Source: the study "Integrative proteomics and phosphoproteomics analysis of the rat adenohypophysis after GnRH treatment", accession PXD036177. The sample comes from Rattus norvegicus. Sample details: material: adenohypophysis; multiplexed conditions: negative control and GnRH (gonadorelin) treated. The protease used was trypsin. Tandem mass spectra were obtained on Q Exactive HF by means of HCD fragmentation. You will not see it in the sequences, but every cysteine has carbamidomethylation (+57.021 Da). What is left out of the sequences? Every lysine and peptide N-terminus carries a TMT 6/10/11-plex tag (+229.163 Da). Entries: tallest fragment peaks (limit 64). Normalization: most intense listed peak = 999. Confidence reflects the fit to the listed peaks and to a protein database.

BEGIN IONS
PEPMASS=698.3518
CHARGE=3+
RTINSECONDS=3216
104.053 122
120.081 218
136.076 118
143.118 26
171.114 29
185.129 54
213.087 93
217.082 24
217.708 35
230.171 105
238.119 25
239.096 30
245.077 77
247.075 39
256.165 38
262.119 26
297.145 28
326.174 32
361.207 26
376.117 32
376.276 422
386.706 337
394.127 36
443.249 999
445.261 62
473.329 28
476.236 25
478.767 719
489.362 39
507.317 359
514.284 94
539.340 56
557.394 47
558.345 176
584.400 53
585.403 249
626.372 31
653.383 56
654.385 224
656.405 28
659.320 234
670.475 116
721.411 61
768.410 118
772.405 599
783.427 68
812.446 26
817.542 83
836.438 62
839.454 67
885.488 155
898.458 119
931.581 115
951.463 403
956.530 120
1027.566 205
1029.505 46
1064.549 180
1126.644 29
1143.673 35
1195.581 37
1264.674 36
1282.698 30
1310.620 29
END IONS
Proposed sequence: SQLYDDLMDEFMK
Estimated probability: 0.99
Next best: none
Mods: only the fixed ones; Elemental formula: C87[13C]8H147N17[15N]2O29S2; Theoretical neutral mass: 2092.0263 Da; Precursor error: +3.5 ppm; Bonds covered: 11 of 12; Protein match: Malic enzyme (Me2, A0A0G2K502); Protein's organism: Rattus norvegicus; Observed mass: 2092.034 Da
Fragment matches: {"376.28": "y1", "951.46": "b6", "507.32": "y2", "654.39": "y3", "120.08": "imm F", "1064.55": "b7", "558.35": "b3", "104.05": "imm M", "898.46": "y5", "136.08": "imm Y", "230.17": "tag ion", "783.43": "y4", "445.26": "b2", "836.44": "b5", "721.41": "b4", "1029.51": "y6", "1195.58": "b8", "394.13": "int. YDD", "376.12": "int. MDE", "1310.62": "b9"}